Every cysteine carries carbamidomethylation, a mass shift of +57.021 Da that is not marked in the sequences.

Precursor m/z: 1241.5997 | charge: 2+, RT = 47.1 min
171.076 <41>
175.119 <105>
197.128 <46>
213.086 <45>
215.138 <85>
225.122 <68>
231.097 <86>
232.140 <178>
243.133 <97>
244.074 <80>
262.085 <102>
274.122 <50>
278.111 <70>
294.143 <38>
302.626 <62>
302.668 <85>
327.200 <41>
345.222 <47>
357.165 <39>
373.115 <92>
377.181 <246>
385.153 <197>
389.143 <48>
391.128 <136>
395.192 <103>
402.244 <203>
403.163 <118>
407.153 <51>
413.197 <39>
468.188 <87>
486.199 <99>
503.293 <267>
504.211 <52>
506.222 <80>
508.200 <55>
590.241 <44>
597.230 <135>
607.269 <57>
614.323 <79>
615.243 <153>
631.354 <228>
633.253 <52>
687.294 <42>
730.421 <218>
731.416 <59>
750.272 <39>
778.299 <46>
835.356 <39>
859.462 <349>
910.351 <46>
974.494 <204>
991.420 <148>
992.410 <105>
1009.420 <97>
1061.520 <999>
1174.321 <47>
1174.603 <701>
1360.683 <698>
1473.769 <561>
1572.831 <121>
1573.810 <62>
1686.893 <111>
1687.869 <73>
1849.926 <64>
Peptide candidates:
  ELCTEYNVLWISDEVQTGLGR | secure
Elemental formula: C108H168N28O37S | Monoisotopic mass: 2481.1846 Da | Mass error: +0.1 ppm | Intensity explained: 87% | Cleavages seen: 19 of 20 | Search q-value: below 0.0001 | Protein match: Ornithine aminotransferase (EmuJ_001032200, U6I0U1) | Location: 223-243 | Taxon: Echinococcus multilocularis | Measured neutral mass: 2481.185 Da
Peaks accounted for: 1061.52 (y(10)+) | 1174.60 (y(11)+) | 1360.68 (y(12)+) | 1473.77 (y(13)+) | 859.46 (y(8)+) | 503.29 (y(5)+) | 377.18 (internal-YNV) | 631.35 (y(6)+) | 730.42 (y(7)+) | 974.49 (y(9)+) | 402.24 (y(4)+) | 385.15 (b(3)-H2O+) | 232.14 (y(2)+) | 615.24 (b(5)-H2O+) | 991.42 (b(8)-H2O+) | 391.13 (internal-CTE) | 1572.83 (y(14)+) | 403.16 (b(3)+) | 1686.89 (y(15)+) | 175.12 (y(1)+) | 992.41 (b(8)-NH3+) | 262.09 (internal-CT) | 486.20 (b(4)-H2O+) | 1009.42 (b(8)+) | 243.13 (b(2)+) | 373.12 (internal-CTE-H2O) | 231.10 (internal-TE) | 215.14 (a(2)+) | 244.07 (internal-CT-H2O) | 506.22 (internal-EYNV) | 614.32 (y(6)-NH3+) | 278.11 (internal-YN) | 225.12 (b(2)-H2O+) | 1849.93 (y(16)+) | 508.20 (internal-TEYN) | 504.21 (b(4)+) | 633.25 (b(5)+) | 407.15 (internal-EYN) | 274.12 (internal-LC) | 389.14 (internal-EYN-H2O) | 345.22 (y(3)+) | 778.30 (b(6)-H2O+) | 910.35 (b(7)+) | 213.09 (internal-TE-H2O) | 327.20 (internal-NVL)

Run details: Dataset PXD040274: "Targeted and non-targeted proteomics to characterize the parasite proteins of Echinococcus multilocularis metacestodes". Organism of origin: Echinococcus multilocularis. Experimental condition: material: metacestode vesicle tissue; method: nanoLC C18, Q Exactive, data-dependent label-free. Proteins were cut into peptides with trypsin. Fragmentation type: HCD.